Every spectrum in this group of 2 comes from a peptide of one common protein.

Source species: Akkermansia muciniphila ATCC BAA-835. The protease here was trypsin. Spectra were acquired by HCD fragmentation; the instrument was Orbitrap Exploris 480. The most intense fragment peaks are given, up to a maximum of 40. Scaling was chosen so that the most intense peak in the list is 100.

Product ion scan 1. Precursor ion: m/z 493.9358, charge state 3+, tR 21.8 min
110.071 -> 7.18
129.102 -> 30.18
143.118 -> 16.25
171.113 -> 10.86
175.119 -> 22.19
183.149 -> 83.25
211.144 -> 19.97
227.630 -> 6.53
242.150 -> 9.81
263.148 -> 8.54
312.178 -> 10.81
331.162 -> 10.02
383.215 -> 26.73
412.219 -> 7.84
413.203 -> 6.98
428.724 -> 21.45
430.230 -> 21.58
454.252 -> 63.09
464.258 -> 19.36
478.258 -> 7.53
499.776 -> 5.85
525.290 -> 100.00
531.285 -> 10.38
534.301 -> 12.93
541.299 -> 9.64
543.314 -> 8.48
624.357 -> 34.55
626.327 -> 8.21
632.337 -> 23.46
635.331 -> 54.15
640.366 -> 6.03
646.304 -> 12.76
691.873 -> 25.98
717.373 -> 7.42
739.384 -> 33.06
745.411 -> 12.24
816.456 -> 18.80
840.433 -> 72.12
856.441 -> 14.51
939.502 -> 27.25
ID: PISDKVTDVAAAHR
Confidence: 0.99
Marked peaks: 175.119 y1, 312.178 y2, 383.215 y3, 454.252 y4, 227.630 y4(2+), 525.290 y5, 263.148 y5(2+), 624.357 y6, 739.384 y7, 840.433 y8, 939.502 y9, 534.301 y10(2+), 635.331 y12(2+), 691.873 y13(2+), 211.144 b2, 413.203 b4, 541.299 b5, 640.366 b6, 856.441 b8, 428.724 b8(2+), 478.258 b9(2+), 626.327 y12-18(2+), 183.149 a2, 143.118 internal VA-28, 171.113 internal VA, 242.150 internal VAA, 331.162 internal SDK, 430.230 internal SDKV, 110.071 imm H

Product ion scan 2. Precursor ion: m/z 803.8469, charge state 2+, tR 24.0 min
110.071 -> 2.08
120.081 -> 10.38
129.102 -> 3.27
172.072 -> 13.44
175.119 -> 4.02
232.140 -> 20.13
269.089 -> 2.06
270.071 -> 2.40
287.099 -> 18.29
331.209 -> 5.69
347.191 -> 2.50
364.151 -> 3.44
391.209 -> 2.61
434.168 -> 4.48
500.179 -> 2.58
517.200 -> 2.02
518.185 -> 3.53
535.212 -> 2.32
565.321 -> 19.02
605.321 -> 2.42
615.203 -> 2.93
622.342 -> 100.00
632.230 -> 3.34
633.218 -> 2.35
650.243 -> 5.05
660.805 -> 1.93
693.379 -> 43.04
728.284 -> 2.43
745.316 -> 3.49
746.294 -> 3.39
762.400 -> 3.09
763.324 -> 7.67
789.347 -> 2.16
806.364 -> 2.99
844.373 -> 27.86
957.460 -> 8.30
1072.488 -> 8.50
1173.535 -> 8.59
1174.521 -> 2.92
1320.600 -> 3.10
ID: NGDFTDLC[+47.9847]AGPHVGR
Confidence: 0.90
Marked peaks: 175.119 y1, 232.140 y2, 331.209 y3, 565.321 y5, 622.342 y6, 693.379 y7, 347.191 y7(2+), 844.373 y8, 957.460 y9, 1072.488 y10, 1173.535 y11, 1320.600 y12, 660.805 y12(2+), 172.072 b2, 287.099 b3, 434.168 b4, 535.212 b5, 650.243 b6, 763.324 b7, 605.321 y6-17, 269.089 b3-18, 270.071 b3-17, 517.200 b5-18, 518.185 b5-17, 632.230 b6-18, 633.218 b6-17, 745.316 b7-18, 746.294 b7-17, 364.151 internal DFT, 391.209 internal GPHV, 110.071 imm H, 120.081 imm F

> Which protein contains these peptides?
Threonine--tRNA ligase (thrS, B2UMJ4).

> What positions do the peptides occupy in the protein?
NGDFTDLCAGPHVGR (135-149), PISDKVTDVAAAHR (535-548).

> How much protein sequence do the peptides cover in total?
29 of the 630 residues, or 5%.